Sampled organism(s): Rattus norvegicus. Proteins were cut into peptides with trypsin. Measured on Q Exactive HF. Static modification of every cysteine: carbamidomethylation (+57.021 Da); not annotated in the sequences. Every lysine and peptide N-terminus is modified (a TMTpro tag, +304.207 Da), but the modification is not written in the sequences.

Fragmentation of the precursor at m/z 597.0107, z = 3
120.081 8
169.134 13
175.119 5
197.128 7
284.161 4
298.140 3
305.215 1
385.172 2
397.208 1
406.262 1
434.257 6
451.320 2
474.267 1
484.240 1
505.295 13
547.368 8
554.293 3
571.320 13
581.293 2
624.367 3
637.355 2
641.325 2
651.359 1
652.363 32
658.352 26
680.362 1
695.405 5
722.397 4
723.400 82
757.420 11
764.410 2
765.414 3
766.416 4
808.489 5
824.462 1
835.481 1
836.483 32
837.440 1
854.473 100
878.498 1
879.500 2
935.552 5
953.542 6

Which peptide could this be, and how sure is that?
{"EAFAIVPVSPAEVR": "99%"}

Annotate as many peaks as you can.
175.12 [y1], 474.27 [y4], 571.32 [y5], 658.35 [y6], 757.42 [y7], 854.47 [y8], 953.54 [y9], 434.26 [b1], 505.30 [b2], 652.36 [b3], 723.40 [b4], 836.48 [b5], 935.55 [b6], 554.29 [y5-NH3], 641.33 [y6-NH3], 837.44 [y8-NH3], 406.26 [a1], 624.37 [a3], 695.41 [a4], 808.49 [a5], 169.13 [internal VP-CO], 197.13 [internal VP], 284.16 [internal PVS], 298.14 [internal PAE], 385.17 [internal SPAE], 397.21 [internal PAEV], 581.29 [internal PVSPAE], 120.08 [imm F], 305.22 [whole tag]

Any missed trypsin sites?
Missed sites: 0.

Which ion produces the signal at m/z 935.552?
m/z 935.552 is assigned as b6, that is, the first 6 residues (EAFAIV), charge 1+.

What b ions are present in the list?
b1, b2, b3, b4, b5 and b6.